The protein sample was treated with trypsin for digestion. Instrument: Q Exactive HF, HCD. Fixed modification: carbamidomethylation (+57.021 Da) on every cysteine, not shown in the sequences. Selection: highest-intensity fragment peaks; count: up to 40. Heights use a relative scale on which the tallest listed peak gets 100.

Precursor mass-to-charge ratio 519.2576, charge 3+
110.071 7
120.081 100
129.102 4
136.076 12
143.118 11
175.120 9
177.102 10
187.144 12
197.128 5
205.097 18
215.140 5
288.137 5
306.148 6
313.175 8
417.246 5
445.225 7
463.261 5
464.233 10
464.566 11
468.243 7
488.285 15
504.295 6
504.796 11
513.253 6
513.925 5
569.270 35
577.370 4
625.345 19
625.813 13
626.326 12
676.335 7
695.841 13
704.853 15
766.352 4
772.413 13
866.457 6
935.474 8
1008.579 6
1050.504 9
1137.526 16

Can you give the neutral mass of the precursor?
Using (m/z − 1.00728) × 3, the mass is 1554.751 Da.

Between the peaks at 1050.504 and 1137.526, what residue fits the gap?
The step is 87.022; serine (S) has residue mass 87.032 and matches it.

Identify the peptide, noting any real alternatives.
- FGTLSDYFHALER, probability 99%

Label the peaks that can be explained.
110.071 [Imm-H], 120.081 [Imm-F], 136.076 [Imm-Y], 175.120 [y1], 177.102 [a2], 187.144 [internal-TL-CO], 197.128 [internal-TL-H2O], 205.097 [b2], 215.140 [internal-TL], 288.137 [b3-H2O], 306.148 [b3], 313.175 [y5++], 417.246 [y3], 468.243 [y7++], 488.285 [y4], 513.253 [prec-H2O+++], 569.270 [y9++], 625.345 [y5], 625.813 [y10++], 676.335 [y11++], 695.841 [y12-H2O++], 704.853 [y12++], 766.352 [b7-H2O], 772.413 [y6], 935.474 [y7], 1050.504 [y8], 1137.526 [y9]

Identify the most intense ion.
m/z 120.081 represents Imm-F, namely the immonium ion of phenylalanine.

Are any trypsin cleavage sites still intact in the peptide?
None.